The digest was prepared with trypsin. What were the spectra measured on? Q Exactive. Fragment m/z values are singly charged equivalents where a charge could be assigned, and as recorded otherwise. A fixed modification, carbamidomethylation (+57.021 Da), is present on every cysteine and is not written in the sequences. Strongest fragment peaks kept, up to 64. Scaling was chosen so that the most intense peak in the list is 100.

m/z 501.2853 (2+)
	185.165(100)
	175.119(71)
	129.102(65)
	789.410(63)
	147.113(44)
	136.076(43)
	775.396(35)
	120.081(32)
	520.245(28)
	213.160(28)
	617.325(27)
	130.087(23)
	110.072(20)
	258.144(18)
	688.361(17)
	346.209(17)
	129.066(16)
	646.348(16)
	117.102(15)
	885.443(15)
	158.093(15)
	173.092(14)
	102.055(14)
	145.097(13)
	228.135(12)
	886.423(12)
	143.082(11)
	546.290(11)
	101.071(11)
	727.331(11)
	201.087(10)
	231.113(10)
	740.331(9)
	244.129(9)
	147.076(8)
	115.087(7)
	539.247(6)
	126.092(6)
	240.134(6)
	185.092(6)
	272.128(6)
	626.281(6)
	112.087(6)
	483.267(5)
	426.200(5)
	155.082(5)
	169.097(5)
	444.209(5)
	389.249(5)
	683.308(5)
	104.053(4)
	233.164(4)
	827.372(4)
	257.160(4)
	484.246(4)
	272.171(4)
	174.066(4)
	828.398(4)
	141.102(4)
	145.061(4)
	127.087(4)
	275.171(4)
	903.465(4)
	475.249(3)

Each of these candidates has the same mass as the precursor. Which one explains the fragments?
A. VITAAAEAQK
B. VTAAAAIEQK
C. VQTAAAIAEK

A, which is VITAAAEAQK. Matched ions (b and y): 9 for A, 2 for B and 2 for C.

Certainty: 0.99
Labelled peaks:
a2: 185.165
y1-H2O: 129.102
y8: 789.410
y1: 147.113
b2: 213.160
y6: 617.325
y1-NH3: 130.087
y2-NH3: 258.144
y7: 688.361
y3: 346.209
Imm-E: 102.055
y5: 546.290
Imm-Q: 101.071
internal TAA: 244.129
y2-H2O: 257.160
y2: 275.171
y4: 475.249